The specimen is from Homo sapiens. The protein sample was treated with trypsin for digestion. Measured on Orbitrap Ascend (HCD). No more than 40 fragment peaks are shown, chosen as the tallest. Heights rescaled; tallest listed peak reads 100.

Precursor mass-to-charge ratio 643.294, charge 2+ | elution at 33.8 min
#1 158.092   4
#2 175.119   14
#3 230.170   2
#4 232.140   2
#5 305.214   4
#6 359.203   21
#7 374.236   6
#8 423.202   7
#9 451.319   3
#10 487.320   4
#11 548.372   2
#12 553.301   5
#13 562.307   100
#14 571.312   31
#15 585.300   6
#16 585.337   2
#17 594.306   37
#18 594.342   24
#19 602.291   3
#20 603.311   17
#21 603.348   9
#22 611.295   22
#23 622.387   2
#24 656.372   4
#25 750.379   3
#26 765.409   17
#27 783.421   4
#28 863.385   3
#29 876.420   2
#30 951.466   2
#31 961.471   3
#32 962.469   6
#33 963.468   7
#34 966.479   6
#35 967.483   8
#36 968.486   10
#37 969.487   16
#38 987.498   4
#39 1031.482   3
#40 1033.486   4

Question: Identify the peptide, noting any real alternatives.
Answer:
#1 [TMTpro]-S[Phospho]IYDTM[Oxidation]R 0.99

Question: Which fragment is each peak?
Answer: y1-NH3 158.09 | y1 175.12 | intact tag 305.21 | y3-CH4SO 359.20 | y3 423.20 | b2-H3PO4 487.32 | b2 585.30 | p-H3PO4++ 594.31 | p-CH4SO++ 611.30 | y6-CH4SO 750.38 | b4-H3PO4 765.41 | b4 863.39